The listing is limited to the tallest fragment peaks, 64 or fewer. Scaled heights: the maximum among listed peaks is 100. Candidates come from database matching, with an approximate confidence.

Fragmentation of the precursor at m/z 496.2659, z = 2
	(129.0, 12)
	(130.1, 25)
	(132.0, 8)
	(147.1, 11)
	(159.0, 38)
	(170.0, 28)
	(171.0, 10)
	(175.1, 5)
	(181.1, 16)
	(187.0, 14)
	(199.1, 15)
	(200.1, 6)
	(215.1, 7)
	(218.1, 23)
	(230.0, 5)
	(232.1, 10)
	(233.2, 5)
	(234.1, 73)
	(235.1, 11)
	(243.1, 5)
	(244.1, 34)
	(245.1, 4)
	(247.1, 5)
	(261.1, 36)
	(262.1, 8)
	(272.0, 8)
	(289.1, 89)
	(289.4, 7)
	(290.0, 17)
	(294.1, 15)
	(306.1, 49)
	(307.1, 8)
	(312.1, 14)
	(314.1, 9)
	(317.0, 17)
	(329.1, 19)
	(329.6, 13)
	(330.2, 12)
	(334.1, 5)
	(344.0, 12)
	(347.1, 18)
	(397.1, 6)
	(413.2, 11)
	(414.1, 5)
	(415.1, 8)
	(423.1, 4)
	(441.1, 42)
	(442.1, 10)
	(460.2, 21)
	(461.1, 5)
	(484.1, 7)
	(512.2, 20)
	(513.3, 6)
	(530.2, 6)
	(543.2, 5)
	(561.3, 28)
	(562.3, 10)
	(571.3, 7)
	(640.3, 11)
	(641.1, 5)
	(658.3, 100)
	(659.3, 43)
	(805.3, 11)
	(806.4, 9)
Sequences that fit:
* WFPTLEAK (very high)
Modified residues: none
Chemical formula: C49H70N10O12
Calculated mass: 990.5175 Da
Precursor error: -0.2 ppm
Share of listed intensity explained: 36%
Backbone bonds with an ion: 7 of 7
Taxon: Trichodesmium erythraeum
Order not fixed by the main ion series: none
Explained peaks: 658.3 = y(6); 306.1 = a(2); 659.3 = y(6) isotope; 561.3 = y(5); 218.1 = y(2); 460.2 = y(4); 329.1 = y(3)-H2O; 347.1 = y(3); 329.6 = y(6) 2+; 129.0 = y(1)-H2O; 805.3 = y(7); 147.1 = y(1); 413.2 = b(3)-H2O; 640.3 = y(6)-H2O; 562.3 = y(5) isotope; 543.2 = y(5)-H2O; 461.1 = y(4) isotope; 641.1 = y(6)-H2O isotope; 334.1 = b(2)

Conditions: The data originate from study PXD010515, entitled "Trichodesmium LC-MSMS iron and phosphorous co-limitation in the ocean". Source organism: Trichodesmium erythraeum IMS101. Recorded for this sample: strain: IMS101. Peptides were produced with trypsin as the protease. Spectra from Orbitrap Fusion. Fragment masses are of low resolution, good to about 0.5 m/z.